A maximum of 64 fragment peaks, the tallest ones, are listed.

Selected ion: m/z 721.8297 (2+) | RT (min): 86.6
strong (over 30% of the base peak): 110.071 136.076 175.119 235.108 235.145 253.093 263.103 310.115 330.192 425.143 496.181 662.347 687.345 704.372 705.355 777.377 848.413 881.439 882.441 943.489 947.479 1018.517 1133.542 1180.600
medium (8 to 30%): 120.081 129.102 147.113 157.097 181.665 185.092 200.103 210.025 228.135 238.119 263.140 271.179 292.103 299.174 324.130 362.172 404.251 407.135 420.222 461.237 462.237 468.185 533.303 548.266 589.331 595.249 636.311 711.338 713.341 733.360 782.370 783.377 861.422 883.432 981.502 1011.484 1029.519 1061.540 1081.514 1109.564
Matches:
1. DGHDAVADEIASSR | confident, 99%
Modified residues: none
Formula: C57H91N19O25
Calculated mass: 1441.6433 Da
Error: +1.0 ppm
Matched intensity: 39%
Cleavages seen: 9 of 13
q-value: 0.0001
Protein's organism: Mycobacterium tuberculosis
Residues the ladder does not order: D1-H3, A11-S13
Fragment annotation:
| m/z | ion |
|---|---|
| 175.119 | y(1) |
| 420.222 | y(4) |
| 533.303 | y(5) |
| 662.347 | y(6) |
| 777.377 | y(7) |
| 848.413 | y(8) |
| 947.479 | y(9) |
| 1018.517 | y(10) |
| 1133.542 | y(11) |
| 310.115 | b(3) |
| 425.143 | b(4) |
| 496.181 | b(5) |
| 595.249 | b(6) |
| 292.103 | b(3)-H2O |
| 407.135 | b(4)-H2O |
| 468.185 | a(5) |
| 324.130 | internal HDA |
| 110.071 | imm H |
Apparently also in the isolation window: YVAGAVVAYSNEAK [z=2] - y(1) 147.113, b(2) 263.140, y(4) 461.237, b(5) 462.237, y(5) 548.266, y(7) 782.370, y(8) 881.439, b(10) 981.502

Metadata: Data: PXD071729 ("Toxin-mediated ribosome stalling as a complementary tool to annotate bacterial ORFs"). Taxon: Mycobacterium tuberculosis H37Rv. The enzyme used for digestion was trypsin. The mass spectrometer was Orbitrap Eclipse.